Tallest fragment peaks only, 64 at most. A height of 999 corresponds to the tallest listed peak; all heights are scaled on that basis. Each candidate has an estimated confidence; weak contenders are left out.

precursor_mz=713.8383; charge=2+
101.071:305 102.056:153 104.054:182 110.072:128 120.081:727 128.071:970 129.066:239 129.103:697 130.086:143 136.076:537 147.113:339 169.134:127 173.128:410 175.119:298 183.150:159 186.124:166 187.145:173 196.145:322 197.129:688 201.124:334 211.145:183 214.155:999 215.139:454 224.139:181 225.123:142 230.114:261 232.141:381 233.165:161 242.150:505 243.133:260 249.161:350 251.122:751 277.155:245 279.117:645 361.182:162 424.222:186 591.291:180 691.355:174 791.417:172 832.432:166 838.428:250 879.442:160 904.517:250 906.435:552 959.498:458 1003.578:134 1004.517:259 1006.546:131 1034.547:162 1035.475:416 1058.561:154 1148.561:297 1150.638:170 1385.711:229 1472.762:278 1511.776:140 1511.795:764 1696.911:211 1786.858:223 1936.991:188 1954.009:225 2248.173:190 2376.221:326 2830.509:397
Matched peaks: 102.056 -> imm E, 104.054 -> imm M, 120.081 -> imm F, 175.119 -> y1, 251.122 -> a2, 279.117 -> b2, 791.417 -> y7, 906.435 -> y8, 1035.475 -> y9, 1148.561 -> y10
Sequence: MFLEN(deam)GSIMEVR, 0.90
Theoretical neutral mass: 1425.6632 Da
Mass error: -0.8 ppm
Explained intensity: 21%
Bonds covered: 5 of 11
Organism: Bacillus subtilis
Neutral mass: 1425.662 Da

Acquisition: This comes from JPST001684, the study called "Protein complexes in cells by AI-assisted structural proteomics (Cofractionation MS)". Species: Bacillus subtilis subsp. subtilis str. 168. The sample: strain: 168. For digestion, trypsin was used. The mass spectrometer was Q Exactive.